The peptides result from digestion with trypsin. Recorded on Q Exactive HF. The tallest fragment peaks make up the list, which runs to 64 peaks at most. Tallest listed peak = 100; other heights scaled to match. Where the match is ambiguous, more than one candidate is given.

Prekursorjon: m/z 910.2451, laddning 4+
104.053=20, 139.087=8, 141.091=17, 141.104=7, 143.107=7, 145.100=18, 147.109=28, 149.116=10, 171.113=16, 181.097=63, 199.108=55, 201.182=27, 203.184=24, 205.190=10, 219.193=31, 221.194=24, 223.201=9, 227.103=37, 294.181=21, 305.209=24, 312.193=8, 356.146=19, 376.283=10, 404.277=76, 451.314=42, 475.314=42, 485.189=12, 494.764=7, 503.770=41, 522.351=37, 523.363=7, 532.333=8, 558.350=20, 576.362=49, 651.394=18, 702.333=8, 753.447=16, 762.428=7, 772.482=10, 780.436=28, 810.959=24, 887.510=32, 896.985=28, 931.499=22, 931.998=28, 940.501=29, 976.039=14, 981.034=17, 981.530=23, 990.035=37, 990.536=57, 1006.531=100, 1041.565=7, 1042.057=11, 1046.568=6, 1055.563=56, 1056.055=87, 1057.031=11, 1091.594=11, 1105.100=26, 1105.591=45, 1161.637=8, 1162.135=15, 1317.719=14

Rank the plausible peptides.
[+304.2054]-VATPVDWK[+304.2054]NGDSVMVLPTIPEEEAK[+304.2054] 99%

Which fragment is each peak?
y1 = 451.314, y2 = 522.351, y3 = 651.394, y4 = 780.436, y6 = 1006.531, y6(2+) = 503.770, y9 = 1317.719, y15(2+) = 981.530, b1 = 404.277, b2 = 475.314, b3 = 576.362, b5 = 772.482, b6 = 887.510, b8(2+) = 753.447, y4-H2O = 762.428, y6-H2O(2+) = 494.764, b3-H2O = 558.350, b7-H2O = 1055.563, b12-NH3(2+) = 931.499, b13-NH3(2+) = 981.034, a1 = 376.283, internal-TP-CO = 171.113, internal-TP-H2O = 181.097, internal-TP = 199.108, internal-PE = 227.103, internal-PEE = 356.146, imm M = 104.053, cleaved tag = 305.209, b12-NH3(2+) 13C = 931.998

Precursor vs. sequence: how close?
Calculated m/z 910.2533 implies an error of -9.0 ppm.